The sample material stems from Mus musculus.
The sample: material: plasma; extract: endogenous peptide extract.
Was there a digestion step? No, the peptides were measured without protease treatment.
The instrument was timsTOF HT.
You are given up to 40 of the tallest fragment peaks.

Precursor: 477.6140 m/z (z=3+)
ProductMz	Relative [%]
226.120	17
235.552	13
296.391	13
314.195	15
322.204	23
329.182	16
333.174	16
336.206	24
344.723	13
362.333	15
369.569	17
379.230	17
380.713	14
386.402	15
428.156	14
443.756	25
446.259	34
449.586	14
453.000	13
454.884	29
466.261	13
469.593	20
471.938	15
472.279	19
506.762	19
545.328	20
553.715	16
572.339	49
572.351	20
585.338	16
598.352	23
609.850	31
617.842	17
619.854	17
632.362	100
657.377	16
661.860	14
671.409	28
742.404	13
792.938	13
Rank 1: TLKTQVQSVIDKA, probability 0.99
PTMs: none; Formula: C62H111N17O21; Backbone bonds with an ion: 6 of 12; Protein's organism: Mus musculus; Neutral mass: 1429.820 Da; Residues the ladder does not order: T1-Q5, D11-A13
Annotation: 333.17 y3 | 446.26 y4 | 545.33 y5 | 632.36 y6 | 380.71 y7^2 | 572.34 b5 | 671.41 b6 | 336.21 b6^2 | 443.76 b8^2 | 742.40 y7-H2O | 471.94 prec-NH3^3 | 329.18 internal TQV